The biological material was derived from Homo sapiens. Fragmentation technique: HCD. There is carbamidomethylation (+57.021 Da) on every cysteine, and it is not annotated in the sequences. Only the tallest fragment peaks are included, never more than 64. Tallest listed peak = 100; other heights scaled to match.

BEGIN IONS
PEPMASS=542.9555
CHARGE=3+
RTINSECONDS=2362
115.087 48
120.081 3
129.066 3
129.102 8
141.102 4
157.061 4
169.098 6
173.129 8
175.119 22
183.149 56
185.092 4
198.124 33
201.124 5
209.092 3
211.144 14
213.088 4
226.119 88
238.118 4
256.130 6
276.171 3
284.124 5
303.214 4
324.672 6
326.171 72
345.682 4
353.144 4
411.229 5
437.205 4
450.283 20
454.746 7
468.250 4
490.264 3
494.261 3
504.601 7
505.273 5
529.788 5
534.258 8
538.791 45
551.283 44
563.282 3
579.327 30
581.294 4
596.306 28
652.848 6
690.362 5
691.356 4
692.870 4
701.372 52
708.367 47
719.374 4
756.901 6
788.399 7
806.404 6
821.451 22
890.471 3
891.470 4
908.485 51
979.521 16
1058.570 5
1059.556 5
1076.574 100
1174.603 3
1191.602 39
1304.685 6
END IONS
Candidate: PQPIDPASLEEFKR - very high
Modified residues: none | Source protein: Plasmalemma vesicle-associated protein (PLVAP, Q9BX97) | Location: 410-423 | Taxon: Homo sapiens | Precursor neutral mass: 1625.845 Da | Order not fixed by the main ion series: P1-Q2
Ions assigned: 1076.574 y9 | 226.119 b2 | 326.171 internal PID | 183.149 internal PI-CO | 701.372 y12^2 | 908.485 y7 | 708.367 y5 | 538.791 y9^2 | 551.283 b5 | 1191.602 y10 | 198.124 a2 | 579.327 y4 | 596.306 y10^2 | 175.119 y1 | 821.451 y6 | 450.283 y3 | 979.521 y8 | 211.144 internal PI | 173.129 internal SL-CO | 534.258 b5-NH3 | 454.746 y7^2 | 788.399 b8-H2O | 806.404 b8 | 169.098 internal PA | 256.130 internal PAS | 652.848 y11^2 | 1304.685 y11 | 1059.556 y9-NH3 | 690.362 y5-H2O | 1058.570 y9-H2O | 529.788 y9-H2O^2 | 411.229 y6^2 | 284.124 internal DPA | 201.124 internal SL | 719.374 b7 | 213.088 internal DP | 141.102 internal PA-CO | 238.118 internal PAS-H2O | 345.682 y5-H2O^2 | 303.214 y2 | 185.092 internal DP-CO | 581.294 internal PIDPAS | 494.261 internal PIDPA | 490.264 y8^2 | 209.092 b2-NH3 | 120.081 imm. F | 276.171 internal FK | 890.471 y7-H2O